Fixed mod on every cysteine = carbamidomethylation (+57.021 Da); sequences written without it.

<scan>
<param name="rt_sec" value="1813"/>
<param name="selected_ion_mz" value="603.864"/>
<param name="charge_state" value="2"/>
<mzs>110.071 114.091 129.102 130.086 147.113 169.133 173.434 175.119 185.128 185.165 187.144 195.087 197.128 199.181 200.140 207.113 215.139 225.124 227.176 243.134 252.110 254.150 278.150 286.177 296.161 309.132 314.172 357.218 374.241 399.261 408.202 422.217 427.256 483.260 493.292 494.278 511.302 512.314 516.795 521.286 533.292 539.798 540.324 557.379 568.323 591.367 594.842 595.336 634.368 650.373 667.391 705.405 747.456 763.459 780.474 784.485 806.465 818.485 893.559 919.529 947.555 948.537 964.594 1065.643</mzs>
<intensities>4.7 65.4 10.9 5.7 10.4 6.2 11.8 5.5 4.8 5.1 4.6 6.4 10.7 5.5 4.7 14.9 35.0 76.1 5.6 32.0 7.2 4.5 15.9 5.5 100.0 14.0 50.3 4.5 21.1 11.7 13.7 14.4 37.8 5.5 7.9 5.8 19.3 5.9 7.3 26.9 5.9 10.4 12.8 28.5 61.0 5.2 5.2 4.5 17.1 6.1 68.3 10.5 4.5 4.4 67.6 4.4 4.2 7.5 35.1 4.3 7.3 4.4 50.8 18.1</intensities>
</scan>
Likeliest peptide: (ac)-VTALLVGHNIK
Probability: 90%
Other contenders: none close
Modifications: acetylation on the N-terminus; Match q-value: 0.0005; Protein: Electron transfer flavoprotein FAD-binding domain protein (etfA, D5RDU7); Protein's organism: Fusobacterium nucleatum; Neutral mass: 1205.713 Da
Labelled peaks:
* 147.113 = y1
* 374.241 = y3
* 511.302 = y4
* 568.323 = y5
* 667.391 = y6
* 780.474 = y7
* 893.559 = y8
* 964.594 = y9
* 1065.643 = y10
* 243.134 = b2
* 314.172 = b3
* 427.256 = b4
* 129.102 = y1-18
* 130.086 = y1-17
* 357.218 = y3-17
* 493.292 = y4-18
* 494.278 = y4-17
* 225.124 = b2-18
* 296.161 = b3-18
* 114.091 = a1
* 215.139 = a2
* 286.177 = a3
* 399.261 = a4
* 185.128 = int AL
* 195.087 = int GH
* 199.181 = int LL-28
* 227.176 = int LL
* 252.110 = int HN
* 309.132 = int GHN
* 408.202 = int VGHN
* 422.217 = int GHNI
* 110.071 = immonium H

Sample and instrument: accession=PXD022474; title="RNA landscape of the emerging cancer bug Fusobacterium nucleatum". Taxon: Fusobacterium nucleatum subsp. nucleatum ATCC 23726. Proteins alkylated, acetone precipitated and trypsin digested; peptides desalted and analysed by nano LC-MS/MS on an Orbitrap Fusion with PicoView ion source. Experimental condition: strain: ATCC 23726. Digestion of the proteins employed trypsin. Acquisition details: instrument Orbitrap Fusion, fragmentation HCD.